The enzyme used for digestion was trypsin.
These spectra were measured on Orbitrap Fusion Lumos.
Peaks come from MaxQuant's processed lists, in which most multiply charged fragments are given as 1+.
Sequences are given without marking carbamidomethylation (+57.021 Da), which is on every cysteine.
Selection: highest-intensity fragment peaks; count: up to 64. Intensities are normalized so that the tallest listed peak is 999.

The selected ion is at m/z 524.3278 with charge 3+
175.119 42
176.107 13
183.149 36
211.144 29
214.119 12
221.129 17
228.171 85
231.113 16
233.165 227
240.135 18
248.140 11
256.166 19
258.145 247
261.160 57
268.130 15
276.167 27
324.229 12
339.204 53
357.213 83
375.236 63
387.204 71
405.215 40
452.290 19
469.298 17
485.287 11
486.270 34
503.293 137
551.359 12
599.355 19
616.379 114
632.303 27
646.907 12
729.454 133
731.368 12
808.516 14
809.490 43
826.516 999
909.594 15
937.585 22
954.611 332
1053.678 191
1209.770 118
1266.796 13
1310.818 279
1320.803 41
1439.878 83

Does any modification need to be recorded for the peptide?
Yes, list formylation on K4.

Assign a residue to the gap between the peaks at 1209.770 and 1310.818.
The interval measures 101.048 and matches threonine (T), residue mass 101.048.

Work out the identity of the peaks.
175.12: y1 +R
276.17: y2 +T
375.24: y3 +V
503.29: y4 +Q
616.38: y5 +L
826.52: y7 +PL
954.61: y8 +K
1053.68: y9 +V
1209.77: y10 +K(+27.99)
1310.82: y11 +T
261.16: b2 +LF
485.29: y4-H2O
486.27: y4-NH3
809.49: y7-NH3
646.91: y11-H2O++
1439.88: y12-H2O
599.36: b5-H2O
937.59: b8-H2O
469.30: b8-H2O++
233.17: a2
183.15: internal PL-CO
211.14: internal PL
228.17: internal VK
240.14: internal TK(+27.99)-H2O
256.17: internal K(+27.99)V
258.15: internal TK(+27.99)
324.23: internal PLL
339.20: internal TK(+27.99)V-H2O
357.21: internal TK(+27.99)V
387.20: internal FTK(+27.99)-H2O
405.22: internal FTK(+27.99)
452.29: internal PLLQ
551.36: internal PLLQV

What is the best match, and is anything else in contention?
1) LFTK(+27.99)VKPLLQVTR	0.90

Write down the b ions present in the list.
b2.